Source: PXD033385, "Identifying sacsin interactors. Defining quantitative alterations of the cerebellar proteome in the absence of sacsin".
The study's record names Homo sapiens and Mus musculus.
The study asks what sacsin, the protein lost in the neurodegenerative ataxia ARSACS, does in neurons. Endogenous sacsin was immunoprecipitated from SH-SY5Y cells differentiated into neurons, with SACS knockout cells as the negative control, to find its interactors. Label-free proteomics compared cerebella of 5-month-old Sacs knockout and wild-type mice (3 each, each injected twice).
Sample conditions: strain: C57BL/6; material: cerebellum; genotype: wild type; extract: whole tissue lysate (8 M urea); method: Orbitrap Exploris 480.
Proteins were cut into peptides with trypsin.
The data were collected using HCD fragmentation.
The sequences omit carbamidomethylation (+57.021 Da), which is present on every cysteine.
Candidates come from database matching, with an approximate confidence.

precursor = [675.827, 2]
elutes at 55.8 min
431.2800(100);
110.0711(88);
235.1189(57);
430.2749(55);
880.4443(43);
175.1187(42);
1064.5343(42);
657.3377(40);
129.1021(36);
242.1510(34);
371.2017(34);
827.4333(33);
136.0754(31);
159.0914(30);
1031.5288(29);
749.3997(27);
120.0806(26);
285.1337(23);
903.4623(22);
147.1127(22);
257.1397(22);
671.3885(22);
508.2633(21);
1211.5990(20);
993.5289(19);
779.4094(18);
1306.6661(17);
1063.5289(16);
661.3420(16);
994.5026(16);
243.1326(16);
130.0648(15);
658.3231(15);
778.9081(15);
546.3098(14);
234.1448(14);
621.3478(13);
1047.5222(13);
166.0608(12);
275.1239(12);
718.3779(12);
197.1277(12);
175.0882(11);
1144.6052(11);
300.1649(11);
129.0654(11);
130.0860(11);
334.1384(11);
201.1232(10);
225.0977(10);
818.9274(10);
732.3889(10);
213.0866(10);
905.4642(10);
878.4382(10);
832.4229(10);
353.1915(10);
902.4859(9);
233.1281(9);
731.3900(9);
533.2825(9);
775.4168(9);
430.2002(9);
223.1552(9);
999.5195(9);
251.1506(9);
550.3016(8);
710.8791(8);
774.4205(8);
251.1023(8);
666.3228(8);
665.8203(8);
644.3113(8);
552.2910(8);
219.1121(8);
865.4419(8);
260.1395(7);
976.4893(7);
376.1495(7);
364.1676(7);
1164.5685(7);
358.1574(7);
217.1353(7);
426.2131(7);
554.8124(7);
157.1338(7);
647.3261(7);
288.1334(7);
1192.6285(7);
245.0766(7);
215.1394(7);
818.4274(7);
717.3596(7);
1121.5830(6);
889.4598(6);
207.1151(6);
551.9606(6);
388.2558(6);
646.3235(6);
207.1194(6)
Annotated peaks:
mz,ion
147.1127,y1
388.2558,y4
671.3885,y6
818.4274,y7
905.4642,y8
976.4893,y9
1063.5289,y10
1164.5685,y11
288.1334,b2
129.1021,y1-H2O
130.0860,y1-NH3
260.1395,a2
159.0914,imm(W)
First choice: WTSASM[Oxidation]PWAAVK (confidence 0.90)
Monoisotopic mass: 1349.6438 Da
Intensity explained: 12%
Order taken from the database: P7-W8, A9-V11